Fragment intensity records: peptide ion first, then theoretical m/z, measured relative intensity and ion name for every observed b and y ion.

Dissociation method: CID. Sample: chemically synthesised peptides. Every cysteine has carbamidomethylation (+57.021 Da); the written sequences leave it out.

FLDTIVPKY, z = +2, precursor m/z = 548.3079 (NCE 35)
- 182.081 / 50 <y1>
- 261.160 / 200 <b2>
- 310.176 / 60 <y2>
- 376.187 / 160 <b3>
- 407.229 / 999 <y3>
- 457.771 / 110 <b8²⁺>
- 474.774 / 50 <y8²⁺>
- 477.234 / 120 <b4>
- 506.297 / 470 <y4>
- 590.318 / 170 <b5>
- 619.381 / 160 <y5>
- 689.387 / 450 <b6>
- 720.429 / 140 <y6>
- 786.440 / 40 <b7>
- 835.456 / 779 <y7>
- 914.535 / 80 <b8>
- 948.540 / 30 <y8>

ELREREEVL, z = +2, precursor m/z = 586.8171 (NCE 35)
- 231.170 / 10 <y2>
- 342.693 / 40 <b5²⁺>
- 399.235 / 30 <b3>
- 407.214 / 130 <b6²⁺>
- 465.754 / 120 <y7²⁺>
- 471.736 / 270 <b7²⁺>
- 521.270 / 180 <b8²⁺>
- 522.296 / 999 <y8²⁺>
- 528.278 / 40 <b4>
- 645.357 / 80 <y5>
- 774.399 / 40 <y6>

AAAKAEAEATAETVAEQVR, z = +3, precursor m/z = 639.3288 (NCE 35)
- 201.627 / 20 <y3²⁺>
- 214.119 / 10 <b3>
- 266.148 / 10 <y4²⁺>
- 274.187 / 120 <y2>
- 301.666 / 10 <y5²⁺>
- 307.169 / 10 <b7²⁺>
- 342.214 / 20 <b4>
- 351.201 / 20 <y6²⁺>
- 371.690 / 20 <b8²⁺>
- 401.725 / 20 <y7²⁺>
- 402.246 / 140 <y3>
- 407.209 / 30 <b9²⁺>
- 413.251 / 20 <b5>
- 457.733 / 80 <b10²⁺>
- 466.246 / 50 <y8²⁺>
- 493.251 / 120 <b11²⁺>
- 501.764 / 40 <y9²⁺>
- 531.289 / 440 <y4>
- 542.293 / 80 <b6>
- 552.288 / 50 <y10²⁺>
- 557.772 / 170 <b12²⁺>
- 587.807 / 40 <y11²⁺>
- 602.326 / 879 <y5>
- 608.296 / 480 <b13²⁺>
- 613.330 / 140 <b7>
- 652.328 / 20 <y12²⁺>
- 657.830 / 160 <b14²⁺>
- 687.847 / 20 <y13²⁺>
- 693.349 / 370 <b15²⁺>
- 701.394 / 230 <y6>
- 742.373 / 90 <b8>
- 752.368 / 20 <y14²⁺>
- 757.870 / 190 <b16²⁺>
- 787.886 / 40 <y15²⁺>
- 802.442 / 180 <y7>
- 813.410 / 150 <b9>
- 821.900 / 250 <b17²⁺>
- 851.934 / 50 <y16²⁺>
- 871.434 / 999 <b18²⁺>
- 914.458 / 130 <b10>
- 922.971 / 20 <y18²⁺>
- 931.484 / 130 <y8>
- 985.495 / 70 <b11>
- 1002.521 / 20 <y9>
- 1103.569 / 20 <y10>
- 1114.537 / 40 <b12>

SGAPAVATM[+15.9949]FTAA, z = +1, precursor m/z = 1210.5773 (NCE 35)
- 483.256 / 60 <b6>
- 554.293 / 48 <b7>
- 655.341 / 48 <b8>
- 657.291 / 84 <y6>
- 728.328 / 120 <y7>
- 802.376 / 132 <b9>
- 827.397 / 72 <y8>
- 949.445 / 349 <b10>
- 995.487 / 132 <y10>
- 1050.492 / 397 <b11>
- 1121.530 / 999 <b12>

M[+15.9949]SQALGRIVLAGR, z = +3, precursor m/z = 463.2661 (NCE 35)
- 208.634 / 26 <y4²⁺>
- 232.140 / 51 <y2>
- 235.075 / 154 <b2>
- 303.178 / 179 <y3>
- 363.133 / 179 <b3>
- 380.692 / 128 <b7²⁺>
- 392.761 / 51 <y7²⁺>
- 416.262 / 717 <y4>
- 421.272 / 563 <y8²⁺>
- 434.170 / 128 <b4>
- 437.234 / 384 <b8²⁺>
- 477.814 / 640 <y9²⁺>
- 486.768 / 307 <b9²⁺>
- 513.333 / 589 <y10²⁺>
- 515.330 / 230 <y5>
- 543.310 / 77 <b10²⁺>
- 547.254 / 102 <b5>
- 577.362 / 999 <y11²⁺>
- 578.829 / 154 <b11²⁺>
- 620.878 / 410 <y12²⁺>
- 628.414 / 77 <y6>
- 873.461 / 26 <b8>

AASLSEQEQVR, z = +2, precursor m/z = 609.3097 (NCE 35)
- 175.119 / 80 <y1>
- 230.114 / 120 <b3>
- 274.187 / 200 <y2>
- 343.198 / 160 <b4>
- 402.246 / 320 <y3>
- 430.230 / 120 <b5>
- 438.215 / 160 <y7²⁺>
- 494.757 / 400 <y8²⁺>
- 531.289 / 719 <y4>
- 538.273 / 759 <y9²⁺>
- 559.272 / 240 <b6>
- 573.791 / 320 <y10²⁺>
- 659.347 / 480 <y5>
- 687.331 / 200 <b7>
- 788.390 / 440 <y6>
- 816.373 / 160 <b8>
- 875.422 / 999 <y7>
- 944.432 / 160 <b9>
- 988.506 / 80 <y8>
- 1043.500 / 360 <b10>
- 1075.538 / 80 <y9>